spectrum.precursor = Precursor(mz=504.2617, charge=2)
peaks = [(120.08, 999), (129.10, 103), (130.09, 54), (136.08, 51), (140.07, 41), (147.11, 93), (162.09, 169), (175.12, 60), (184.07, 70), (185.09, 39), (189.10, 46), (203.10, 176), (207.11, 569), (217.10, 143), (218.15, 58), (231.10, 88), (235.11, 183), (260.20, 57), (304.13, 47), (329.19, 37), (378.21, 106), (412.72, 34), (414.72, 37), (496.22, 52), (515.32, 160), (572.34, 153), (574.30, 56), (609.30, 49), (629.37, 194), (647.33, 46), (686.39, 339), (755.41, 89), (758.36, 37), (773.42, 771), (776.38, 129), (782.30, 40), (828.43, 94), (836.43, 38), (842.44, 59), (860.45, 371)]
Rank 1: FSSGGGPGTLK, 0.99
Mass error: +0.5 ppm | Matched intensity: 76% | Backbone bonds with an ion: 8 of 10 | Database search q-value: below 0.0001 | Stretches of unproven order: P7-T9
Annotation: 120.08 [imm(F)] | 773.42 [y_9] | 207.11 [a_2] | 860.45 [y_10] | 686.39 [y_8] | 629.37 [y_7] | 235.11 [b_2] | 515.32 [y_5] | 572.34 [y_6] | 217.10 [b_2-18] | 378.21 [y_9-18^2] | 129.10 [y_1-18] | 147.11 [y_1] | 755.41 [y_9-18] | 842.44 [y_10-18] | 260.20 [y_2] | 130.09 [y_1-17] | 304.13 [b_3-18]

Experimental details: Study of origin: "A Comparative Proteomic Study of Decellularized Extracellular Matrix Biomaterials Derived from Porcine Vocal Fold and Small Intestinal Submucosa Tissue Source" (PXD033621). Organism of origin: Sus scrofa. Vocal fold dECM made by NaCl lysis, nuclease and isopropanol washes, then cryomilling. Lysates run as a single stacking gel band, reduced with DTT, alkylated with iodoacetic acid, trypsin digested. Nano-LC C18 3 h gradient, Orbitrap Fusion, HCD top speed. Experimental condition: material: vocal fold; treatment: decellularized. Proteins were subjected to digestion with trypsin. These spectra were measured on Orbitrap Fusion.